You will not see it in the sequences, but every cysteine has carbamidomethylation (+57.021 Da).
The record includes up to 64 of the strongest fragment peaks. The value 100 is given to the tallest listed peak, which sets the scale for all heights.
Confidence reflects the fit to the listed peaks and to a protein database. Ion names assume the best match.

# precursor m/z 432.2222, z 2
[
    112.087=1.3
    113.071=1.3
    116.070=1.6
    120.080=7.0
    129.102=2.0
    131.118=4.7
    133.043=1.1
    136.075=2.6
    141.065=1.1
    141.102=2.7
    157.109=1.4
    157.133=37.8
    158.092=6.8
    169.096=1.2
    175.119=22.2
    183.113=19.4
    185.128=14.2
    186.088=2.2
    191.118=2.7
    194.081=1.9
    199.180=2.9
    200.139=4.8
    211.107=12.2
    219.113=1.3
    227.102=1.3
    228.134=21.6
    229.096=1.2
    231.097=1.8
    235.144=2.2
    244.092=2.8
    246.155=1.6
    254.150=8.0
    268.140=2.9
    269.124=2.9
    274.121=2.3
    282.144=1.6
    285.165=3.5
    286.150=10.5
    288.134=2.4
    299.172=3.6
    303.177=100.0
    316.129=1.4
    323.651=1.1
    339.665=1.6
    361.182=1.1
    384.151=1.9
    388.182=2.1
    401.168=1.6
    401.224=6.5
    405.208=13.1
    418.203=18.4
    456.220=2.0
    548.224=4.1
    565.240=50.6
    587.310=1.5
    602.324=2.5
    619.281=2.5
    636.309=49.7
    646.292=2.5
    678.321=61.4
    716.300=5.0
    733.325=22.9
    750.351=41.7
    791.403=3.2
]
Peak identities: 175.119 (y1 +R); 303.177 (y2 +Q); 418.203 (y3 +D); 636.309 (y5 +AF); 750.351 (y6 +N); 228.134 (b2 +LN); 299.172 (b3 +A); 157.109 (y1-H2O); 158.092 (y1-NH3); 285.165 (y2-H2O); 286.150 (y2-NH3); 619.281 (y5-NH3); 733.325 (y6-NH3); 211.107 (b2-NH3); 282.144 (b3-NH3); 200.139 (a2); 186.088 (int. NA); 191.118 (int. AF-CO); 219.113 (int. AF); 244.092 (int. DQ); 112.087 (R-NH3 immonium); 120.080 (F immonium)
Rank 1: LNAFDQR
Posterior probability: 99%
Lower-ranked matches: n/a
PTMs: none | Chemical formula: C37H58N12O12 | Share of listed intensity explained: 55% | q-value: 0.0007 | Neutral mass: 862.430 Da | Order taken from the database: none

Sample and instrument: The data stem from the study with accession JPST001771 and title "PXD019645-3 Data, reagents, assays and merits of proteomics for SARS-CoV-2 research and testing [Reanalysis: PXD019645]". Experimental condition: material: cells. Cleavage enzyme: trypsin. Note that the instrument was Orbitrap Fusion Lumos.